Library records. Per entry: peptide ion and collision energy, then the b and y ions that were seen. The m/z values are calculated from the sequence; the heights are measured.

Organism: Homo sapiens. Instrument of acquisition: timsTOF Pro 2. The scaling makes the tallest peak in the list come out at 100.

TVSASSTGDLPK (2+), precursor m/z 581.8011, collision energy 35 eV
201.123 81 b_2
244.166 52 y_2
288.155 76 b_3
630.346 44 y_6
691.326 56 b_8
717.378 36 y_7
804.410 100 y_8
875.447 91 y_9
962.479 98 y_10
1061.547 56 y_11

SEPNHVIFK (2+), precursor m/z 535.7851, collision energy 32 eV
294.181 50 y_2
314.135 100 b_3
407.265 74 y_3
506.334 38 y_4
565.237 20 b_5
643.393 50 y_5
664.305 42 b_6
757.436 67 y_6
777.389 53 b_7
854.488 86 y_7
924.457 54 b_8

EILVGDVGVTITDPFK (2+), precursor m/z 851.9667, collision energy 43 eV
243.134 55 b_2
356.218 49 b_3
391.234 57 y_3
455.286 42 b_4
506.261 86 y_4
512.308 38 b_5
607.309 83 y_5
627.335 57 b_6
720.393 53 y_6
726.403 81 b_7
783.425 90 b_8
821.440 48 y_7
882.493 55 b_9
920.509 23 y_8
977.530 48 y_9
983.541 49 b_10
1076.599 100 y_10
1191.626 65 y_11
1248.647 58 y_12
1347.715 43 y_13
1460.800 40 y_14